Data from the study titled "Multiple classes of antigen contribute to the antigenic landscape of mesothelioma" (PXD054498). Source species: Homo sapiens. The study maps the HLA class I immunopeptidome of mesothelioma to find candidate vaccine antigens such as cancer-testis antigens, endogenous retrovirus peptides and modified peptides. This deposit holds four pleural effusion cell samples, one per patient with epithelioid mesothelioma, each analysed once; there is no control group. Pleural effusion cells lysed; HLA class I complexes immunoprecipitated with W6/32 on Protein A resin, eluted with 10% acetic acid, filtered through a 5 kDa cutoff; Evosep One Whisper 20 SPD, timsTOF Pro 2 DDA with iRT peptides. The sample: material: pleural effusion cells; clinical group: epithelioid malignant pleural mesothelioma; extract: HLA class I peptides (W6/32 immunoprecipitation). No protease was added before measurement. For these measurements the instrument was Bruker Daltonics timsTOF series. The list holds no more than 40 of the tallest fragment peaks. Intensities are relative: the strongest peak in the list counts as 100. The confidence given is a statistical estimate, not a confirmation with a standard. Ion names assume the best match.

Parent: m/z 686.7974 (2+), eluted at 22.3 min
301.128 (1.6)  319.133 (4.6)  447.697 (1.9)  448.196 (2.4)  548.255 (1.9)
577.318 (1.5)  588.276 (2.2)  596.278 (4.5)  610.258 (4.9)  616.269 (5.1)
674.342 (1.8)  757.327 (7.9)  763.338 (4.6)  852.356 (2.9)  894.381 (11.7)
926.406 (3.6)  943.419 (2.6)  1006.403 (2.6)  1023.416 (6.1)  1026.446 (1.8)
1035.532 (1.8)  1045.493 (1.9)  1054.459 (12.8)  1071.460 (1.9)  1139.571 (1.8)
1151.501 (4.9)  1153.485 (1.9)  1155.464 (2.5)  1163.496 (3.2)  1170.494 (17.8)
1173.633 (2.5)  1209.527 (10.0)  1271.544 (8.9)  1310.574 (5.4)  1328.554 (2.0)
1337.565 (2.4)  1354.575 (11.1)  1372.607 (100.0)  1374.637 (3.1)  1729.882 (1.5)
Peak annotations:
y2-H2O+ 301.128
y6++ 447.697
internal HFY 448.196
a5+ 588.276
y4+ 610.258
b5+ 616.269
y5+ 757.327
b6+ 763.338
y6+ 894.381
b7+ 926.406
y7-NH3+ 1006.403
b8+ 1054.459
y8+ 1170.494
y9+ 1271.544
precursor+ 1372.607
Best hit: TTFEHFYQHY
Probability correct: 99%
Mods: none
Formula: C66H81N15O18
Cleavages seen: 7 of 9